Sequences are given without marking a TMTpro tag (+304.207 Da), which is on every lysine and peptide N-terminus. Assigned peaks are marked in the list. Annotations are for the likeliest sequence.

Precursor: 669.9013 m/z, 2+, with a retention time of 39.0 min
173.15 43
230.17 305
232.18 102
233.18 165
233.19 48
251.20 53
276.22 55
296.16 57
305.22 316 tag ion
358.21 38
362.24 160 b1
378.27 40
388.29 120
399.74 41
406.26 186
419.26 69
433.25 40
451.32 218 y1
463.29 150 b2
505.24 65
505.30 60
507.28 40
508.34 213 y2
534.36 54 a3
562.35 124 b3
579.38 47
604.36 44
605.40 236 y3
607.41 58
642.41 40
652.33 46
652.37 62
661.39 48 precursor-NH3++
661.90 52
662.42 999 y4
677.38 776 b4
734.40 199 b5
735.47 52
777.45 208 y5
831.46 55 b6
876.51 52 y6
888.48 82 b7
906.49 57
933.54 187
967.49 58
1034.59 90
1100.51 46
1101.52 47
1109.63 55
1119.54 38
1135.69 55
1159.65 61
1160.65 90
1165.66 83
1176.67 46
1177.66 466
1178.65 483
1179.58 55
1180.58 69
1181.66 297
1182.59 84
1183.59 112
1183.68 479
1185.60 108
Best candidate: GTVDGPGK (firm, 99%)
Modified residues: only the fixed ones | Formula: C46[13C]14H101N11[15N]4O18 | Calculated monoisotopic mass: 1337.7800 Da | Mass error: +6.0 ppm | Backbone bonds with an ion: 7 of 7 | Protein: Double-stranded RNA-specific adenosine deaminase (Adar, Q99MU3) | Taxon: Mus musculus | Observed mass: 1337.788 Da | Stretches of unproven order: none

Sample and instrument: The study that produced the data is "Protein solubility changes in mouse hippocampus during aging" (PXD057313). The sample was sourced from Mus musculus. Experimental condition: run type: fraction series; material: hippocampus; fraction: 40. The digestion used trypsin. Run on Orbitrap Exploris 480, fragmented with HCD.